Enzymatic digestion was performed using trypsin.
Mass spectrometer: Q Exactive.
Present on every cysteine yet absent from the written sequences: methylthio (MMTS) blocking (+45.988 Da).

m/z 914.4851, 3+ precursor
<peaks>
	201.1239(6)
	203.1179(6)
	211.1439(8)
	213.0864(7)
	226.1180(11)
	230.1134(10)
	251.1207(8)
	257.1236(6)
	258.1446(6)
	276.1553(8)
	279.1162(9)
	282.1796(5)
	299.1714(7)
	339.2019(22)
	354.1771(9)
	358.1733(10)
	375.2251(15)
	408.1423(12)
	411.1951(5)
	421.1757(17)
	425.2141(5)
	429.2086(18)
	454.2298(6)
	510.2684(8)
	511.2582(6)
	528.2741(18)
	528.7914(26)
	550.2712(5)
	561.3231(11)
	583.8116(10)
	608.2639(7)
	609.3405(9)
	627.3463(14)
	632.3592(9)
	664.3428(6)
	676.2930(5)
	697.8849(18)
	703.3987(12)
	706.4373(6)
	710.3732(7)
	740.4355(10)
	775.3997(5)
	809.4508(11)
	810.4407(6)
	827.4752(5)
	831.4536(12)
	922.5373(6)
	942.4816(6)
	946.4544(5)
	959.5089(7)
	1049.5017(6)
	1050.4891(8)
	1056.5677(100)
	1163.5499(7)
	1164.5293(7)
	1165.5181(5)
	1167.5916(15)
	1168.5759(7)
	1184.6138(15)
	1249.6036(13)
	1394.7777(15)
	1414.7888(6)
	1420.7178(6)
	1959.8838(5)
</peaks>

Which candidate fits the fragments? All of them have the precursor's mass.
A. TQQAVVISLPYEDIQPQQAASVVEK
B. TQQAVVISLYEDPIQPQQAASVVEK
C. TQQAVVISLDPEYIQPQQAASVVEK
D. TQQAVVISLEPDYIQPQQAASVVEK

Best fit: B
How many b and y ions does each candidate match? 17 for A, 19 for B, 17 for C and 17 for D.

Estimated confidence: 99%
Peak identities:
201.12  int(IS)
211.14  int(PI)
213.09  b2-NH3+
226.12  int(QP)
230.11  b2+
257.12  int(QQ)
258.14  y2-H2O+
276.16  y2+
299.17  int(QAV)
339.20  int(PIQ)
354.18  int(QPQ)
358.17  b3+
375.23  y3+
408.14  int(YED)
411.20  b4-H2O+
425.21  int(PQQA)
429.21  b4+
454.23  int(DPIQ)
510.27  b5-H2O+
511.26  b5-NH3+
528.27  b5+
528.79  y10++
561.32  y5+
583.81  y11-H2O++
609.34  b6-H2O+
627.35  b6+
632.36  y6+
697.88  y13++
703.40  y7+
740.44  b7+
809.45  b8-H2O+
810.44  b8-NH3+
827.48  b8+
831.45  y8+
922.54  b9-H2O+
942.48  y9-NH3+
959.51  y9+
1056.57  y10+
1167.59  y11-NH3+
1184.61  y11+
1394.78  y13+